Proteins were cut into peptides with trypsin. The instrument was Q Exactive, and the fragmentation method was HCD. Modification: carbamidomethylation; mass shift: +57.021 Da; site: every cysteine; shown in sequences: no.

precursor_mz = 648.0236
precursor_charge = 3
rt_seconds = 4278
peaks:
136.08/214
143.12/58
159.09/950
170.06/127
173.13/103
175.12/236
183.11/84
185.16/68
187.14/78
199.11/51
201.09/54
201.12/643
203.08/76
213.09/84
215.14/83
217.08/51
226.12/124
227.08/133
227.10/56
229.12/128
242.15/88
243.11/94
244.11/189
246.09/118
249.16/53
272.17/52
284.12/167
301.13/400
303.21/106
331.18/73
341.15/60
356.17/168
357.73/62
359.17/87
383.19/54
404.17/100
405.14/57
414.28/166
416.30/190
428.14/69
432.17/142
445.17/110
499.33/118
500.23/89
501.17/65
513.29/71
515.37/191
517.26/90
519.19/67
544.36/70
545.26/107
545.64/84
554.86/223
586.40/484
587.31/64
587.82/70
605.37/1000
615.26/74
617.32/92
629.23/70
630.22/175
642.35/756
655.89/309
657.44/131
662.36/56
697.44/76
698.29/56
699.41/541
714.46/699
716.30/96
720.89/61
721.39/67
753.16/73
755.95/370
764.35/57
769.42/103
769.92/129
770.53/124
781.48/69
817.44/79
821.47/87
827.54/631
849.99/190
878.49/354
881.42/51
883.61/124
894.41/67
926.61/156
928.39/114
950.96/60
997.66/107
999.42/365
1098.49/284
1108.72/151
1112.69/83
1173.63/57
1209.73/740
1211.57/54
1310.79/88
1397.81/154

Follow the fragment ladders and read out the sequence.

Precursor neutral mass is 1941.049 Da (m/z 648.0236, charge state 3+).

y series, read from the C-terminus, starting from water plus a proton (19.018):
y1 175.12: +156.10 = R
y2 303.21: +128.09 = K
y3 416.30: +113.09 = L/I
y4 515.37: +99.07 = V
y5 586.40: +71.03 = A
y6 714.46: +128.06 = Q
y7 827.54: +113.08 = L/I
y8 926.61: +99.07 = V
y ion 1209.73: +283.12 = perhaps P + W (order unknown)
y ion 1310.79: +101.06 = T
y ion 1397.81: +87.02 = S
Remaining mass between the last y ion and MH+: 544.25 = an unread stretch

b ions in order from the N-terminus, measured from a proton (1.007):
b2 244.11: +243.10 = perhaps D + K, or D + Q, or E + N, or G + W (order unknown)
b3 301.13: +57.02 = G
b4 432.17: +131.04 = M
b5 545.26: +113.09 = L/I

Together the steps give <243.10>GMLST<283.12>VLQAVLKR, with each open stretch written as its mass. Mass does not tell L from I, so L stands for either.

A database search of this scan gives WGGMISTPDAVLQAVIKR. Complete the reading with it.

243.10 = WG (calculated 243.101)
283.12 = PDA (calculated 283.117)
Whole peptide: calculated 1941.051 Da, measured 1941.049.

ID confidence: 99%
Annotated peaks: Imm-W (159.09); internal IS-CO (173.13); y1 (175.12); internal IS-H2O (183.11); internal TP (199.11); internal IS (201.12); internal PD (213.09); internal LQ (242.15); b2 (244.11); internal GGM (246.09); internal PDA (284.12); b3 (301.13); y2 (303.21); y6^2 (357.73); internal GGMI (359.17); internal PDAV (383.19); a4 (404.17); y7^2 (414.28); y3 (416.30); b4 (432.17); y9^2 (499.33); y4 (515.37); a5 (517.26); b5 (545.26); y5 (586.40); y11^2 (605.37); prec-NH3^3 (642.35); y12^2 (655.89); y6-NH3 (697.44); y13^2 (699.41); y6 (714.46); y14^2 (755.95); y15^2 (821.47); y7 (827.54); y16^2 (849.99); y17^2 (878.49); y8 (926.61); y11 (1209.73); y12 (1310.79); y13 (1397.81)